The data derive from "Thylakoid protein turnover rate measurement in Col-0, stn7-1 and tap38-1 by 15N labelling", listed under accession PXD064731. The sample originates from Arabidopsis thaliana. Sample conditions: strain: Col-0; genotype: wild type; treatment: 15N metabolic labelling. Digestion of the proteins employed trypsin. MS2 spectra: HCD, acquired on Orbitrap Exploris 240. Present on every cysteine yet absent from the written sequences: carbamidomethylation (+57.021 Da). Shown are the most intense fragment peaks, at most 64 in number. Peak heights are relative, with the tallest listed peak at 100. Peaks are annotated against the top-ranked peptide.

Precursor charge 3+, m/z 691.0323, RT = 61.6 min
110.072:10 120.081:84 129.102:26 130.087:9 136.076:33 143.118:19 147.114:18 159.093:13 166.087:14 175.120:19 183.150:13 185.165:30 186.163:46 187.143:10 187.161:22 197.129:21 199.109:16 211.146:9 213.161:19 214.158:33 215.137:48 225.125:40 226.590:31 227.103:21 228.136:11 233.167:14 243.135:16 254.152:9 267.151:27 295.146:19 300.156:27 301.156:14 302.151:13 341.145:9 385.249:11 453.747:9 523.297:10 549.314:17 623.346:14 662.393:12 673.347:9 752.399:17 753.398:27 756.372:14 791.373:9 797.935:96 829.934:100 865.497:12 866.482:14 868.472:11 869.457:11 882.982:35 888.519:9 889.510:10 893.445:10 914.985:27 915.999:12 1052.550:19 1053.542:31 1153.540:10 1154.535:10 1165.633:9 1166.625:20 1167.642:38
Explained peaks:
120.08: F immonium
175.12: y1
215.14: a2
225.13: b2-H2O
243.14: b2
300.16: b3
453.75: y8 2+
549.31: y5
662.39: y6
797.94: y14-CH4SO 2+
829.93: y14 2+
882.98: y16-CH4SO 2+
914.99: y16 2+
Proposed peptides: {"ELGLPIRPECPM(ox)IGFIGR": "highly likely"}
Modified residues: oxidation on M12
Elemental formula: C92H151N25O25S2
Matched intensity: 38%
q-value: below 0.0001
Order not shown by the fragments: E1-L2, P5-C10, P11-M12, G14-G17